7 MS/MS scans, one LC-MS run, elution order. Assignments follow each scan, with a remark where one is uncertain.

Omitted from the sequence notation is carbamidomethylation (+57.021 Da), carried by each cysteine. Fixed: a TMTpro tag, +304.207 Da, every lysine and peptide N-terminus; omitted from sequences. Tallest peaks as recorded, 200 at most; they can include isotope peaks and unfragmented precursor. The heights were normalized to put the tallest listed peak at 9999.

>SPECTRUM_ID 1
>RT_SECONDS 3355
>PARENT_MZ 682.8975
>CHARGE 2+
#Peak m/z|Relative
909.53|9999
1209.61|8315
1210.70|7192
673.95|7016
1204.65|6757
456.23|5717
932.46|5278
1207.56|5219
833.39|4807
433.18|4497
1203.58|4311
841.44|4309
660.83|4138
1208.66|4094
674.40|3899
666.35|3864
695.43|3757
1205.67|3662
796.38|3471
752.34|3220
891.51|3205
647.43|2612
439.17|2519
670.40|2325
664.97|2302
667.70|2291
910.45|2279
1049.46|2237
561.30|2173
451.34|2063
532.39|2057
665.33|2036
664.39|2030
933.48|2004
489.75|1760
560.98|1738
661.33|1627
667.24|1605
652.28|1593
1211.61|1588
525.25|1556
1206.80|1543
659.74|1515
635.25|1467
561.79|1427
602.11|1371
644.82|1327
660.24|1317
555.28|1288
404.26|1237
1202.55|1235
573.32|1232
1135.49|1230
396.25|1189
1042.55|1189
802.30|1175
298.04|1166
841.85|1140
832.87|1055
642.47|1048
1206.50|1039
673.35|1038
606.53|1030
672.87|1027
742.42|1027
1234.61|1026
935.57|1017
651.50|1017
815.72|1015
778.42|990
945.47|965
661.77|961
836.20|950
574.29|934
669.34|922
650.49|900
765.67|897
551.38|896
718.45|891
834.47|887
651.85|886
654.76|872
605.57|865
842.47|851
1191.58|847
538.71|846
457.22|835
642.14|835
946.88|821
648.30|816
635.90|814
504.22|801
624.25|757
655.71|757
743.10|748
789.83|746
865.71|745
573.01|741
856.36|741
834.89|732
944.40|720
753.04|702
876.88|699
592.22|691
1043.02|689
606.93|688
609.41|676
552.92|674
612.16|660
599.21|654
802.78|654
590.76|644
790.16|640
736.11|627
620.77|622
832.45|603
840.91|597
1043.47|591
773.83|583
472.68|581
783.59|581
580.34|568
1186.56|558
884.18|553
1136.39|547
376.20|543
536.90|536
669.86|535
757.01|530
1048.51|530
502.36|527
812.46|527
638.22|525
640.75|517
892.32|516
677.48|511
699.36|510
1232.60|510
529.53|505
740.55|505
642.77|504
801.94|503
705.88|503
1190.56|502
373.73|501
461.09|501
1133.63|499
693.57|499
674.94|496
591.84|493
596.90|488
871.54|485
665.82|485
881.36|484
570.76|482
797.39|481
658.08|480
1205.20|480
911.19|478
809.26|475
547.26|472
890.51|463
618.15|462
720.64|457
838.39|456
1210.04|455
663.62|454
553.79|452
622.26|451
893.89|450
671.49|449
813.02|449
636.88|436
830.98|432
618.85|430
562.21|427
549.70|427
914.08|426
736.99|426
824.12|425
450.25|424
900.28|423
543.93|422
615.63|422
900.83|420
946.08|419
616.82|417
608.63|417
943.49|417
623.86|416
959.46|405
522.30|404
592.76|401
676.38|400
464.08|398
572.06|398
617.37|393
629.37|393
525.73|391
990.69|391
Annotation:
mz,ion
456.23,y4
670.40,y6 +TL
833.39,y7 +Y
932.46,y8 +V
433.18,b1 +Q
532.39,b2 +V
695.43,b3 +Y
796.38,b4 +T
909.53,b5 +L
1190.56,b8 +PPS
439.17,y4-NH3
778.42,b4-H2O
891.51,b5-H2O
504.22,a2
673.95,prec-H2O++
457.22,y4 isotope
671.49,y6 isotope
797.39,b4 isotope
834.47,y7 isotope
892.32,b5-H2O isotope
910.45,b5 isotope
933.48,y8 isotope
First choice: QVYTLPPSR
Chance of being right: 98%

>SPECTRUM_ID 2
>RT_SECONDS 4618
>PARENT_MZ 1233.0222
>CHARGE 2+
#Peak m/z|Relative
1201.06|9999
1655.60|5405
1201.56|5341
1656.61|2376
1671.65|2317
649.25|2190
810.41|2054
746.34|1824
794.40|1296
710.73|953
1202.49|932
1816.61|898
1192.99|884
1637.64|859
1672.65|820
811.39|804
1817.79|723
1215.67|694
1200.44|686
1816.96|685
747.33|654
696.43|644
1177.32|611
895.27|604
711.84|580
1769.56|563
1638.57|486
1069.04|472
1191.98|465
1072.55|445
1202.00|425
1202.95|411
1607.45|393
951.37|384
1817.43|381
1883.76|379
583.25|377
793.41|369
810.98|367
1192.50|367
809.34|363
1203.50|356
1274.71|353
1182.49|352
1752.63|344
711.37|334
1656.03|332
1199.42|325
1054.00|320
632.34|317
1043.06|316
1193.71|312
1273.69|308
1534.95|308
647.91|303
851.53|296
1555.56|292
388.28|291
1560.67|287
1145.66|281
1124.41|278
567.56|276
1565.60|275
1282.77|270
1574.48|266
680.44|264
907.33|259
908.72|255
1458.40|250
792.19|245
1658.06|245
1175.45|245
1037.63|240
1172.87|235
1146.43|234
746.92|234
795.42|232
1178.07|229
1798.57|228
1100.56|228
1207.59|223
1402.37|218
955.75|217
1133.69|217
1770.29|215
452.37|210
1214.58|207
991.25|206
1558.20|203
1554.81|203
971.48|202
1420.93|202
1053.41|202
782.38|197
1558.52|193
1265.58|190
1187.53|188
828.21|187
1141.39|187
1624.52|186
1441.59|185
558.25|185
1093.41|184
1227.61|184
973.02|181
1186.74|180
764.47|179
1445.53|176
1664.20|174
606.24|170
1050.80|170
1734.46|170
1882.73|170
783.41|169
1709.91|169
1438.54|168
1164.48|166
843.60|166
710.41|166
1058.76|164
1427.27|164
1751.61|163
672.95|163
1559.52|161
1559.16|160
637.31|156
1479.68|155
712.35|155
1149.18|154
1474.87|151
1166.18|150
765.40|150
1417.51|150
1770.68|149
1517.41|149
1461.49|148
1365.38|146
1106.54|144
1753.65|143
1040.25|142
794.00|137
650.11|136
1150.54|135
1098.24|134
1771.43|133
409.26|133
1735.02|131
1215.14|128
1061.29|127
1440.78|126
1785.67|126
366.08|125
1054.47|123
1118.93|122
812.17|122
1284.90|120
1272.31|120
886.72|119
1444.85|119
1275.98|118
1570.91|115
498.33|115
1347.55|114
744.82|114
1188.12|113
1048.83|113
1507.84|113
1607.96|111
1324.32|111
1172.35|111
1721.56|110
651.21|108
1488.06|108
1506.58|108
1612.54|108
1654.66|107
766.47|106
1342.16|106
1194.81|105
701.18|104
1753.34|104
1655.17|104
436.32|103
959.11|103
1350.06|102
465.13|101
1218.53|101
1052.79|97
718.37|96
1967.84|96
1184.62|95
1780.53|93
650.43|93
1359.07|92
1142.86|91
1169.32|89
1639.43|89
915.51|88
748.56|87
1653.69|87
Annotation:
mz,ion
649.25,y5
895.27,y7 +MD
1655.60,y13
1769.56,y14 +N
452.37,b1 +M[+15.9949]
583.25,b2 +M
696.43,b3 +L
810.41,b4 +N
907.33,b5 +P
1816.61,b12
746.34,y6-H2O
1637.64,y13-H2O
1752.63,y14-NH3
793.41,b4-NH3
1100.56,b7-H2O
650.11,y5 isotope
First choice: M[+15.9949]MLNPPNYCEMDGQCER
Chance of being right: 80%
Also possible: MM[+15.9949]LNPPNYCEMDGQCER, 10%

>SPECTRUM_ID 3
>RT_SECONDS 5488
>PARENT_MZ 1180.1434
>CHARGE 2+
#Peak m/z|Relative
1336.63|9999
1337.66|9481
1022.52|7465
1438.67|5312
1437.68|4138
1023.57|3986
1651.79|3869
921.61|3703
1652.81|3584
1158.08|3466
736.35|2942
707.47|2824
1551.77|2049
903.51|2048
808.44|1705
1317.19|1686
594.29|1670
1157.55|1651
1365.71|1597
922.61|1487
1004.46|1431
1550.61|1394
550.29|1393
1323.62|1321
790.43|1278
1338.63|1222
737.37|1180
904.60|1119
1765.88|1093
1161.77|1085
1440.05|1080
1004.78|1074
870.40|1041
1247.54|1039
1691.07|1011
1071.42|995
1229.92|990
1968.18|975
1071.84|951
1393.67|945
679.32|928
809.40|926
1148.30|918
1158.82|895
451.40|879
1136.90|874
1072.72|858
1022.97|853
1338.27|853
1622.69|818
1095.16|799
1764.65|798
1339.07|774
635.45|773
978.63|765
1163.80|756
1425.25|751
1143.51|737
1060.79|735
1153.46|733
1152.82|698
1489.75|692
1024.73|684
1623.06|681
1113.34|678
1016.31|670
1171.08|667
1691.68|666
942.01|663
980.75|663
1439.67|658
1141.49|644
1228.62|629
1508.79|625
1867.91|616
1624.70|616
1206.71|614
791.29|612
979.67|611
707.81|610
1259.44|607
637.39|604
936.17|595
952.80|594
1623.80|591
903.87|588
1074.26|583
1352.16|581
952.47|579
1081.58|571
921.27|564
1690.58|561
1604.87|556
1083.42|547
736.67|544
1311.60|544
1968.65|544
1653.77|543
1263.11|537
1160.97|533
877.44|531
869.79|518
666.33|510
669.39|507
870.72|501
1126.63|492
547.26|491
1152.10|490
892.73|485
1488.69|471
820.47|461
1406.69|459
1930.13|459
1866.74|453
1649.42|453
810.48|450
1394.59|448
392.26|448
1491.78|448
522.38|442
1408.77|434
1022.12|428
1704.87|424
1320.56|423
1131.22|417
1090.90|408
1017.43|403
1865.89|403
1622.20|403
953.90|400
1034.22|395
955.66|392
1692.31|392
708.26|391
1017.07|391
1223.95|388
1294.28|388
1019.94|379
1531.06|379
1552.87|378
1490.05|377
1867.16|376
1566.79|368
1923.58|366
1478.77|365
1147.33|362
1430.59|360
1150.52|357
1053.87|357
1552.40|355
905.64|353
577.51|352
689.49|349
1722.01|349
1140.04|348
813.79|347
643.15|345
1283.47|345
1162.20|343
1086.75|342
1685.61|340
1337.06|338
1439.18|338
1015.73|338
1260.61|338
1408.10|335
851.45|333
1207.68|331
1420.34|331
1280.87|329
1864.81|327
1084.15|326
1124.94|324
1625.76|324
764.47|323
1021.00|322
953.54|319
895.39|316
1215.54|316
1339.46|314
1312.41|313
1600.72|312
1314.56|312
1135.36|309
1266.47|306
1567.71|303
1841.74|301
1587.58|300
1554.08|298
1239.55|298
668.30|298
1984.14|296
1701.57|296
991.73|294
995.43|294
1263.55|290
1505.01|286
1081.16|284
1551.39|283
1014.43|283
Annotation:
mz,ion
550.29,y4
637.39,y5 +S
736.35,y6 +V
851.45,y7 +D
952.47,y8 +T
1081.58,y9 +E
1239.55,y11 +SA
1336.63,y12 +P
1437.68,y13 +T
1550.61,y14 +L
1651.79,y15 +T
392.26,b1 +S
594.29,b3 +TT
707.47,b4 +I
808.44,b5 +T
921.61,b6 +L
1022.52,b7 +T
1206.71,b9 +PS
1406.69,b11 +AE
1622.69,b13 +TD
790.43,b5-H2O
903.51,b6-H2O
1004.46,b7-H2O
1489.75,b12-H2O
1604.87,b13-H2O
679.32,a4
791.29,b5-H2O isotope
809.40,b5 isotope
922.61,b6 isotope
1207.68,b9 isotope
1652.81,y15 isotope
First choice: STTITLTPSAETDVSLVYR at M+1
Chance of being right: 99%

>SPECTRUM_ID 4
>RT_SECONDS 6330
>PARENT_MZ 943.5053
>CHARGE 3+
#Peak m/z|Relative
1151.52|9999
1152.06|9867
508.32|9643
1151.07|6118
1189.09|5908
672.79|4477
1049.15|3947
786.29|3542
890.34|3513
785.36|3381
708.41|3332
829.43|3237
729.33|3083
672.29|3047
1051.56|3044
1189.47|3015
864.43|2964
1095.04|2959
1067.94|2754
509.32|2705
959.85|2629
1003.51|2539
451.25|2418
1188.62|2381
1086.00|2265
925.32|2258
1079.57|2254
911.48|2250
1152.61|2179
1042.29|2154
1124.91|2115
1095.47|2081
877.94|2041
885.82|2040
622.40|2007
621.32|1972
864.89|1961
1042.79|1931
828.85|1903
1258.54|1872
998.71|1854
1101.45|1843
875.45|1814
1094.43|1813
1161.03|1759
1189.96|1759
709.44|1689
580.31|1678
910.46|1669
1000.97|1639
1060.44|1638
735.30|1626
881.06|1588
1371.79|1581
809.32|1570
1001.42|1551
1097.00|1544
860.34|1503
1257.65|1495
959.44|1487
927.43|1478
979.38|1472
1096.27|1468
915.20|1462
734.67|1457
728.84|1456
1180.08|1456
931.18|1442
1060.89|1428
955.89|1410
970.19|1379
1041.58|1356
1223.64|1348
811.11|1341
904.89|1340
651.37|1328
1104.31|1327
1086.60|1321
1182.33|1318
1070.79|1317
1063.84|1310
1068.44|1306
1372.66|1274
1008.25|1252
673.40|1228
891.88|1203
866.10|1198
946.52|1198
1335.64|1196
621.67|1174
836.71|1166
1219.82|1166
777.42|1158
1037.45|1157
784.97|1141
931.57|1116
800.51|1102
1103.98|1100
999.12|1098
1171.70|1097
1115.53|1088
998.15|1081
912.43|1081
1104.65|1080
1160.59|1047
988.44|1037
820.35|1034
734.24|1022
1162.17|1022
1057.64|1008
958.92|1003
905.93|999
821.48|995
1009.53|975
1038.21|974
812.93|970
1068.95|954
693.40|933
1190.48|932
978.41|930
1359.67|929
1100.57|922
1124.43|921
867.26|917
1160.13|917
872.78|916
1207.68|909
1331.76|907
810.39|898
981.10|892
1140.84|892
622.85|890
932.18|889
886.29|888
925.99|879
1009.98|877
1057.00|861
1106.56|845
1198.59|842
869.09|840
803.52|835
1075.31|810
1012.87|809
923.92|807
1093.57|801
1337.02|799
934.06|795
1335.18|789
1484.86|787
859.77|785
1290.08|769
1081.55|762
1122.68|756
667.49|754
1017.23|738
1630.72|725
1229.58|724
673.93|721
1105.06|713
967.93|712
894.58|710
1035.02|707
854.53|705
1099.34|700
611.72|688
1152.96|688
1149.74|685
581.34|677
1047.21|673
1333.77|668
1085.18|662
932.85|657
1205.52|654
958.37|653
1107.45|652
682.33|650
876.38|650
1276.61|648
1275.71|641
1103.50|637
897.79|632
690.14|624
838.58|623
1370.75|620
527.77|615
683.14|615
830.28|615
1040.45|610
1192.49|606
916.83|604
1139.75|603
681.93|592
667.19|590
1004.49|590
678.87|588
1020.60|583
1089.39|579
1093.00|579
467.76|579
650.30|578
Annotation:
mz,ion
451.25,y1 +K
508.32,y2 +G
621.32,y3 +I
708.41,y4 +S
910.46,y6 +TT
1257.65,y9 +SME
1370.75,y10 +I
1188.62,y19++
979.38,b6
729.33,b10++
786.29,b11++ +I
829.43,b12++ +S
959.44,b14++ +ME
1009.98,b15++ +T
1060.44,b16++ +T
1103.98,b17++ +S
1160.59,b18++ +I
1189.47,b19++ +G
1051.56,b16-H2O++
1151.52,b18-H2O++
509.32,y2 isotope
709.44,y4 isotope
First choice: M[+15.9949]VNGQEELHVISMETTSIGK at M+1
Chance of being right: 99%

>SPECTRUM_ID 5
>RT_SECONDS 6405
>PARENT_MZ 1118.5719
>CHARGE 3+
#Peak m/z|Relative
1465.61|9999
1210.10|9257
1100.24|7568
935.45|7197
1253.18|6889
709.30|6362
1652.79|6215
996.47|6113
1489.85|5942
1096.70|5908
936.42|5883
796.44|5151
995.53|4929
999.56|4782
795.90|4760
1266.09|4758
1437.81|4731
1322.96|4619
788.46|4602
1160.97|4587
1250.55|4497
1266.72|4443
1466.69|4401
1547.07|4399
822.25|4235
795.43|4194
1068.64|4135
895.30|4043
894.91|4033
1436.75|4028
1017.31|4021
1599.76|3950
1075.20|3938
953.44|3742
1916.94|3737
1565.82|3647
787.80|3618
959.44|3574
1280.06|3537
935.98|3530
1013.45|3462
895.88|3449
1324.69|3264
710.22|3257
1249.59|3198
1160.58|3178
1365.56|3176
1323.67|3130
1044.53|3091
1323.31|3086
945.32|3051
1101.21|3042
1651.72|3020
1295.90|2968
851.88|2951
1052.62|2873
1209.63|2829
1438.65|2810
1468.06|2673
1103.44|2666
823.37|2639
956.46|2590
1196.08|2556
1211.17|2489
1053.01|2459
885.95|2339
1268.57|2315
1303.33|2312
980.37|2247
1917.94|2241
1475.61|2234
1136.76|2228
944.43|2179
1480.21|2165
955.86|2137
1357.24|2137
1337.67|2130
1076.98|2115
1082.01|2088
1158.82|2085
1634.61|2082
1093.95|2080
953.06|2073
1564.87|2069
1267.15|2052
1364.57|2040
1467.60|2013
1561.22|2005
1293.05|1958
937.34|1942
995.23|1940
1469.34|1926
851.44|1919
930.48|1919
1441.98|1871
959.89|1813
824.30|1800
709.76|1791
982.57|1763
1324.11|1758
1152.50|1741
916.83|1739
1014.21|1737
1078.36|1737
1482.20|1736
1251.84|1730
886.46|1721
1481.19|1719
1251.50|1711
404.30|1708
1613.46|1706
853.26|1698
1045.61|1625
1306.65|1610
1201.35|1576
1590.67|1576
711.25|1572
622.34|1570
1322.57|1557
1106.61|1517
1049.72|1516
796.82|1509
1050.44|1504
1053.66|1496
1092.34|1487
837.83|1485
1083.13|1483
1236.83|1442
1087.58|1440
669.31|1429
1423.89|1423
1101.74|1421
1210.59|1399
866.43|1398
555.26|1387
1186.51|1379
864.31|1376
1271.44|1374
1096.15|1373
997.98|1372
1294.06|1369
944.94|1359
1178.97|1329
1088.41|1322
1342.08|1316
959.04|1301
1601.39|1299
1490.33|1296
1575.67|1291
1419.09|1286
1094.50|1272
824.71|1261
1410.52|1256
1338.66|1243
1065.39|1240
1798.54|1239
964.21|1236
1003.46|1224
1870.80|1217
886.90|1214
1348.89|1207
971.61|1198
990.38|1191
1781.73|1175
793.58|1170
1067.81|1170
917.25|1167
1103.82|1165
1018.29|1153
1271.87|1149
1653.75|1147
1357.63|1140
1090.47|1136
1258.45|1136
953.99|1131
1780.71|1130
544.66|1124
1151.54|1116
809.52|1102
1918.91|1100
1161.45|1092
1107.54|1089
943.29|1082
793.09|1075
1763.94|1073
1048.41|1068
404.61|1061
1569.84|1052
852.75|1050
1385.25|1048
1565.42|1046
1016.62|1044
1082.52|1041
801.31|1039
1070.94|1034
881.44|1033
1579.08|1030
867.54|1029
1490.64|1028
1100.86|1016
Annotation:
mz,ion
622.34,y5
709.30,y6 +S
822.25,y7 +L
935.45,y8 +I
1250.55,y11 +TN[+0.9840]V
1365.56,y12 +D
1565.82,y14 +VT
1652.79,y15 +S
959.44,y17++ +HQ
1280.06,y23++
1337.67,y24++ +D
1419.09,y25++ +Y
404.30,b1 +V
795.43,b4 +LYD
866.43,b5 +A
995.53,b6 +E
1323.67,b9 +ISQ
1436.75,b10 +I
851.44,b12++ +HQ
895.30,b13++ +S
995.23,b15++ +VT
1052.62,b16++ +D
1160.97,b18++ +TN[+0.9840]
1210.10,b19++ +V
1266.72,b20++ +I
1323.31,b21++ +L
1489.85,b24++ +SMD
1547.07,b25++ +N
1306.65,b9-NH3
823.37,y7 isotope
1251.50,y11 isotope
1653.75,y15 isotope
First choice: VLYDAEISQIHQSVTDTN[+0.9840]VILSMDNSR
Chance of being right: 65%
Also possible: VLYDAEISQIHQSVTDTNVILSMDN[+0.9840]SR, 10%; VLYDAEISQIHQ[+0.9840]SVTDTNVILSMDNSR, 5%

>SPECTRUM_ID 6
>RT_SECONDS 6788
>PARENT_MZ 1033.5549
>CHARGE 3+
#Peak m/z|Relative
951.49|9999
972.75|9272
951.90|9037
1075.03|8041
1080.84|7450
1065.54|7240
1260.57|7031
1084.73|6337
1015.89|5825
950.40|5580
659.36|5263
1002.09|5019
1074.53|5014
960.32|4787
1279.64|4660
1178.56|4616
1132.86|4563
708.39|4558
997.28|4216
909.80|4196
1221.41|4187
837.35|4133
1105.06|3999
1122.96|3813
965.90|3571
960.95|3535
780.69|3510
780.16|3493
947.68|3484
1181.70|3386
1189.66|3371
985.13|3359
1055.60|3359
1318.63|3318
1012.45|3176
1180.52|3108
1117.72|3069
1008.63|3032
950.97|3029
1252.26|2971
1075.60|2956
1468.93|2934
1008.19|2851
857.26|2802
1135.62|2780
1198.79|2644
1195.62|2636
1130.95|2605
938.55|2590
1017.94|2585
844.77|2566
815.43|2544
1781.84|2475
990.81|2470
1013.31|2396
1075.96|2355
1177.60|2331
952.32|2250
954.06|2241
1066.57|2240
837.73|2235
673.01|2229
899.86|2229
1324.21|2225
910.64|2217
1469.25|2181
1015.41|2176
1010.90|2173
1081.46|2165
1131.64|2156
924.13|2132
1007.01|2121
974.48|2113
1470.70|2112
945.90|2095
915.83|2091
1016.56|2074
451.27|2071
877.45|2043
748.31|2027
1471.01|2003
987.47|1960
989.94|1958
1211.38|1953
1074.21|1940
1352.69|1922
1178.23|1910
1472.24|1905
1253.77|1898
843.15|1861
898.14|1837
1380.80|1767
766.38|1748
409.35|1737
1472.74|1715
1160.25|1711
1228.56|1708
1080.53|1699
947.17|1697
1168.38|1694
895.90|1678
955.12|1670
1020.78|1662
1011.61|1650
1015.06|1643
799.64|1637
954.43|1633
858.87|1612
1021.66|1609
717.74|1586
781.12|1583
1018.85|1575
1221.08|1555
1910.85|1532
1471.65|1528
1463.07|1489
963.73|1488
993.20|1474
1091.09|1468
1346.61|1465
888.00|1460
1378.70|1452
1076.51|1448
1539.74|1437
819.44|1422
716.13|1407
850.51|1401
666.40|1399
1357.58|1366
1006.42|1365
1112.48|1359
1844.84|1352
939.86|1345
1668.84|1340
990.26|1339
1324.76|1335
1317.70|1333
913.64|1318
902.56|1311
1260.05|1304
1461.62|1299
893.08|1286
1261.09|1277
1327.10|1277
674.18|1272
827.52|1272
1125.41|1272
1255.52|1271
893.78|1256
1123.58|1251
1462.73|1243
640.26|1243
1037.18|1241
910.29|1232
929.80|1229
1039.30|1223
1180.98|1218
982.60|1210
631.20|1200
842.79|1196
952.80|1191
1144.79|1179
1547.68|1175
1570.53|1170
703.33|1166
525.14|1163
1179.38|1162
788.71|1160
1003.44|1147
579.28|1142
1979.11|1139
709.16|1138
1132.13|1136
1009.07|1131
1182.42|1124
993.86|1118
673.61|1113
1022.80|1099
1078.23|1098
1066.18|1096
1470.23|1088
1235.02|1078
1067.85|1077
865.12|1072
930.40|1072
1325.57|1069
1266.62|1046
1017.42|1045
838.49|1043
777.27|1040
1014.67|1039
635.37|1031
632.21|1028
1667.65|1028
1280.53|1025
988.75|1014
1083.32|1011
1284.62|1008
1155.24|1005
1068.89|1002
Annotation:
mz,ion
451.27,y1 +K
579.28,y2 +Q
708.39,y3 +E
837.35,y4 +E
950.40,y5 +I
1065.54,y6 +D
1178.56,y7 +L
1279.64,y8 +T
1378.70,y9 +V
1080.84,y15++
1346.61,y20++
666.40,b3 +TLF
938.55,b6 +TGN
1180.52,b8 +LE
1317.70,b9 +H
659.36,b9++
780.69,b11++ +LE
909.80,b13++ +CV
960.32,b14++ +T
1075.03,b16++ +LD
1195.62,b18++ +IE
1260.57,b19++ +E
1324.21,b20++ +Q
1179.38,y7 isotope
1280.53,y8 isotope
First choice: TLFTGNLEHLECVTLDIEEQK at M+1
Chance of being right: 99%

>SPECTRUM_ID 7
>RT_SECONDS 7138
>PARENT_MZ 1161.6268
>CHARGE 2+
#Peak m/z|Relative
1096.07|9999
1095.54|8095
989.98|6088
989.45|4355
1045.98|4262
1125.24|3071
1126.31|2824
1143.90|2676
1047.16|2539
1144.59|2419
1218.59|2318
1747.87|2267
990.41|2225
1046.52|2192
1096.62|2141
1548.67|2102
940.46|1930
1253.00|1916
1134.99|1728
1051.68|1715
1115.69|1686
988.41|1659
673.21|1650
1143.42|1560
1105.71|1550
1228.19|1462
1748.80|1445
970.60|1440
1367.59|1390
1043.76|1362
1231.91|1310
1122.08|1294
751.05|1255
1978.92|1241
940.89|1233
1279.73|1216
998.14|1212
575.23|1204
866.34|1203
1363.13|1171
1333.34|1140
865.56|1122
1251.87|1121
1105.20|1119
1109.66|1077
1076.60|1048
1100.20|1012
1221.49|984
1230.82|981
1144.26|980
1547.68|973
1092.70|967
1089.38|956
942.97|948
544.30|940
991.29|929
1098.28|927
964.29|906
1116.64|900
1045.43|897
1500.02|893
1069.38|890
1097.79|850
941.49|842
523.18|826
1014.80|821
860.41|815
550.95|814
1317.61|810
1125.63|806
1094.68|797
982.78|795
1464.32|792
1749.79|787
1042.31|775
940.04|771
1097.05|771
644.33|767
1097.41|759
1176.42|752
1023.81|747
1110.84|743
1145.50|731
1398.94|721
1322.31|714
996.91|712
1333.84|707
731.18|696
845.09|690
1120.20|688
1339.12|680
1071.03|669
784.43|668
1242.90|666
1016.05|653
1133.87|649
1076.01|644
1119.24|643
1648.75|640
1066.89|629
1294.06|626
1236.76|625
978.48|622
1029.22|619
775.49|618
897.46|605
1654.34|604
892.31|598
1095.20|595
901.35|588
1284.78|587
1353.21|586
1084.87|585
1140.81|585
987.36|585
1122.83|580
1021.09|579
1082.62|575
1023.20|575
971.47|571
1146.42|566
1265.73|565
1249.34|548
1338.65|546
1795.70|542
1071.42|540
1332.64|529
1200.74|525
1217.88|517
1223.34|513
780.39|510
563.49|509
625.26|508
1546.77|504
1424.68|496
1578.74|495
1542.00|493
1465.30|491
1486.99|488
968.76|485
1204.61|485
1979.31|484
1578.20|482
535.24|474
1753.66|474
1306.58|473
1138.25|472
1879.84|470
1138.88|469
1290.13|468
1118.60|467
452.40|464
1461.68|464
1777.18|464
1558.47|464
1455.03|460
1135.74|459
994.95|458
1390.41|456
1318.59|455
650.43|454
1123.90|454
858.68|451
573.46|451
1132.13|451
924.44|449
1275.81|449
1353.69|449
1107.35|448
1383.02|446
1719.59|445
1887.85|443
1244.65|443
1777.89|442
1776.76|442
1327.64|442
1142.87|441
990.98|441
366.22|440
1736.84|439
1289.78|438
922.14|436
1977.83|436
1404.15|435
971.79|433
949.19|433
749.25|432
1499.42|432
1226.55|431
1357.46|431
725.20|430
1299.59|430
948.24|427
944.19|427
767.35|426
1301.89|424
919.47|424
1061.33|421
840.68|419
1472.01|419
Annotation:
mz,ion
575.23,y5
775.49,y7 +TV
1105.71,y10 +DSQ
1218.59,y11 +L
860.41,b5
989.45,b6 +E
1332.64,b9 +DLD
1547.68,b11 +SQ
1648.75,b12 +T
1747.87,b13 +V
1887.85,y17-NH3
1076.60,a7
1748.80,b13 isotope
First choice: ITDLIEDLDSQTVMVLVN
Chance of being right: 90%

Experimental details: The sample was obtained from Macaca mulatta. Sample conditions: run type: fraction series; material: seminal fluid; mixed conditions: pre-THC, moderate THC, heavy THC and post-discontinuation samples plus pooled reference. The digest was prepared with trypsin. Mass spectrometer: Orbitrap Fusion. Low-resolution MS/MS; allow 0.5 m/z on fragment masses.